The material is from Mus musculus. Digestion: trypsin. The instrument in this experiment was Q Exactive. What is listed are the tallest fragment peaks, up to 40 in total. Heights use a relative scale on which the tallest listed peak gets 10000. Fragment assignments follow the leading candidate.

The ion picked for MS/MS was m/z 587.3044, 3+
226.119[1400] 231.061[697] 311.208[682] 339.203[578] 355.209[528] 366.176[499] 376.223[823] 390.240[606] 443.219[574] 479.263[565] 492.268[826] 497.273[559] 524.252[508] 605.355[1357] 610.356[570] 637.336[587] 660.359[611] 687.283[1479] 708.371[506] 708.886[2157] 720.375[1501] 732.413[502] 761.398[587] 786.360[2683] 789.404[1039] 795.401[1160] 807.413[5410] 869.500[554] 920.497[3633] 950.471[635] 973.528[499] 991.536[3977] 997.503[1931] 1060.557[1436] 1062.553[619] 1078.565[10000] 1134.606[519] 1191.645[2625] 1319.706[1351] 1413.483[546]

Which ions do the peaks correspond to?
y3: 355.209
y4: 492.268
y5: 605.355
y6: 720.375
y7: 807.413
y8: 920.497
y9: 991.536
y10: 1078.565
y11: 1191.645
y13: 1319.706
y13++: 660.359
y14++: 708.886
b2: 231.061
y7-H2O: 789.404
y9-H2O: 973.528
y10-H2O: 1060.557
int PGA: 226.119
int LPGA: 339.203
int DLH: 366.176
int PGALSA: 497.273

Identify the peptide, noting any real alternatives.
DDLPGALSALSDLHAHK
Posterior probability: 99%